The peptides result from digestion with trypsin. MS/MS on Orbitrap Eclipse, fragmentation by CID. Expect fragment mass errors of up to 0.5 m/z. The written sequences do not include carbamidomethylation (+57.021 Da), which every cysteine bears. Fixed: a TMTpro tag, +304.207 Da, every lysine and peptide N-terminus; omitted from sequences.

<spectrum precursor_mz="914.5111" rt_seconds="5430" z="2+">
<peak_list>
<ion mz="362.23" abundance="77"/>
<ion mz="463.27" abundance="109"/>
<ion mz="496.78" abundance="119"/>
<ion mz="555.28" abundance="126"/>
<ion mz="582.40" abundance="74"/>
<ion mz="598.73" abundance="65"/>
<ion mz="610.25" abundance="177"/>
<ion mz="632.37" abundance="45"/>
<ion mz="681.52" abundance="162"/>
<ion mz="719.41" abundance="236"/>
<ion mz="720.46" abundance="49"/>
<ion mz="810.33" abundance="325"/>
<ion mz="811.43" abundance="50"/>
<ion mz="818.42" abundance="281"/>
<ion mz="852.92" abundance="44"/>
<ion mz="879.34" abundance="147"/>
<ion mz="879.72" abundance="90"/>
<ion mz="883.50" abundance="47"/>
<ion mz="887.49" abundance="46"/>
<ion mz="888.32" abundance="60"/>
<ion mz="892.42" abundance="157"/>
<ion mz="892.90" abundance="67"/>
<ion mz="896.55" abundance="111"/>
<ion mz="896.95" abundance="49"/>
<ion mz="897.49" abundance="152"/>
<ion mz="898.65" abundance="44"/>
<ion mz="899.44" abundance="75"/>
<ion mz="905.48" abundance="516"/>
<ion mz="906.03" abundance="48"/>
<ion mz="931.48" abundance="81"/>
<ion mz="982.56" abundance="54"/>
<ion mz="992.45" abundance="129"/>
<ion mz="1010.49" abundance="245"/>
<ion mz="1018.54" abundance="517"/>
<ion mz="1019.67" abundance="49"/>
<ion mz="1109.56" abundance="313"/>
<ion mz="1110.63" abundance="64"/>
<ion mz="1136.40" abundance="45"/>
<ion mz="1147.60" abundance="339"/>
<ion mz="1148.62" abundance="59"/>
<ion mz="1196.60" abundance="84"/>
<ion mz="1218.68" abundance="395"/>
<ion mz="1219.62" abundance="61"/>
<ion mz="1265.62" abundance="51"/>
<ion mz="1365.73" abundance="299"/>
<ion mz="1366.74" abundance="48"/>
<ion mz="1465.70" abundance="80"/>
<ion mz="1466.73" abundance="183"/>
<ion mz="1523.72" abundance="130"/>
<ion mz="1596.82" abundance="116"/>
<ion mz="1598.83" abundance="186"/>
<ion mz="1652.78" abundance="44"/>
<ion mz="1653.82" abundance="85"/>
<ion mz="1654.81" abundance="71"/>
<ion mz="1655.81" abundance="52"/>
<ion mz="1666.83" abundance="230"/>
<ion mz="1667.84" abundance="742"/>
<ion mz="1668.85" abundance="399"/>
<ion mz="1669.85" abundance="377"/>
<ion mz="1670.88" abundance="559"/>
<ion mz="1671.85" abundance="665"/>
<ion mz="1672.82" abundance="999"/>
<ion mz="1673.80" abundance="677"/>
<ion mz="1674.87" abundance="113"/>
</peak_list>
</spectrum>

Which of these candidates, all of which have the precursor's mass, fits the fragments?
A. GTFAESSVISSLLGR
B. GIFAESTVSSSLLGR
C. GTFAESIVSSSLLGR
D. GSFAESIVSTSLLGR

C (GTFAESIVSSSLLGR).

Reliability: 99%
Ion assignments:
| m/z | ion |
|---|---|
| 632.37 | y6 |
| 719.41 | y7 |
| 818.42 | y8 |
| 931.48 | y9 |
| 1018.54 | y10 |
| 1147.60 | y11 |
| 1218.68 | y12 |
| 1365.73 | y13 |
| 1466.73 | y14 |
| 362.23 | b1 |
| 463.27 | b2 |
| 610.25 | b3 |
| 681.52 | b4 |
| 810.33 | b5 |
| 897.49 | b6 |
| 1010.49 | b7 |
| 1109.56 | b8 |
| 1196.60 | b9 |
| 1596.82 | b13 |
| 1653.82 | b14 |
| 879.34 | b6-H2O |
| 992.45 | b7-H2O |
| 1265.62 | b10-H2O |
| 1465.70 | b12-H2O |
| 582.40 | a3 |
| 982.56 | a7 |
| 905.48 | parent-H2O++ |
| 720.46 | y7 13C |
| 811.43 | b5 13C |
| 898.65 | b6 13C |
| 1019.67 | y10 13C |
| 1110.63 | b8 13C |
| 1148.62 | y11 13C |
| 1219.62 | y12 13C |
| 1366.74 | y13 13C |
| 1654.81 | b14 13C |